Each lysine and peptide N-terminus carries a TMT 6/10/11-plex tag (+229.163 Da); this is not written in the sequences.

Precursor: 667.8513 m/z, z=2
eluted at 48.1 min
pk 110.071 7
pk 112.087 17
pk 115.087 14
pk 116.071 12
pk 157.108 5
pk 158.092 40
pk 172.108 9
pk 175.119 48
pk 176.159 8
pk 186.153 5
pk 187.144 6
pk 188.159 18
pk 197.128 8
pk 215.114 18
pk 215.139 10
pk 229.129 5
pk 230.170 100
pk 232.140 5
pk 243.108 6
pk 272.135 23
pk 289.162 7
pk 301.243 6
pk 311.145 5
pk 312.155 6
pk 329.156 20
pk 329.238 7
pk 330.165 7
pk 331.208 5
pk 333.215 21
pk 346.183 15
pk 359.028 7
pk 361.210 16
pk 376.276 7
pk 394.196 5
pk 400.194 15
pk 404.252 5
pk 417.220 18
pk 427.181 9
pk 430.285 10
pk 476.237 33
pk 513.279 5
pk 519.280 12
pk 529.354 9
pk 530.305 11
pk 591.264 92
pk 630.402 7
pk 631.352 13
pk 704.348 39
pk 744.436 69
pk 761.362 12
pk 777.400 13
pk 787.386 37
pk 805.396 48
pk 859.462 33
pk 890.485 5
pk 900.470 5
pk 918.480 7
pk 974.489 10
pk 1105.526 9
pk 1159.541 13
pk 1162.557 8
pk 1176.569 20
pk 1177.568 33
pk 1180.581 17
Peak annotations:
175.119: y1
232.140: y2
289.162: y3
346.183: y4
417.220: y5
530.305: y6
631.352: y7
744.436: y8
859.462: y9
974.489: y10
361.210: b1
476.237: b2
591.264: b3
704.348: b4
805.396: b5
918.480: b6
157.108: y1-H2O
158.092: y1-NH3
215.114: y2-NH3
272.135: y3-NH3
329.156: y4-NH3
400.194: y5-NH3
513.279: y6-NH3
787.386: b5-H2O
900.470: b6-H2O
333.215: a1
777.400: a5
890.485: a6
187.144: internal LT-CO
197.128: internal LT-H2O
215.139: internal LT
243.108: internal AGGG
312.155: internal DLT-H2O
330.165: internal DLT
112.087: immonium R-NH3
230.170: intact tag
Leading candidate: MDDLTIAGGGR (99%)
Calculated mass: 1333.6863 Da
Mass error: +1.3 ppm
Bonds covered: 10 of 10
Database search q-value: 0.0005
Protein: Late embryogenesis abundant protein ECP63-like domain-containing protein (KIW84_031478, A0A9D4XRX4)

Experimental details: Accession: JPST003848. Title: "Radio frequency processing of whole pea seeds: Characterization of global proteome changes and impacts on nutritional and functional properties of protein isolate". Sample from Lathyrus oleraceus subsp. oleraceus. Sample conditions: material: seed protein isolate. The enzyme used for digestion was trypsin. Instrument: Q Exactive, HCD.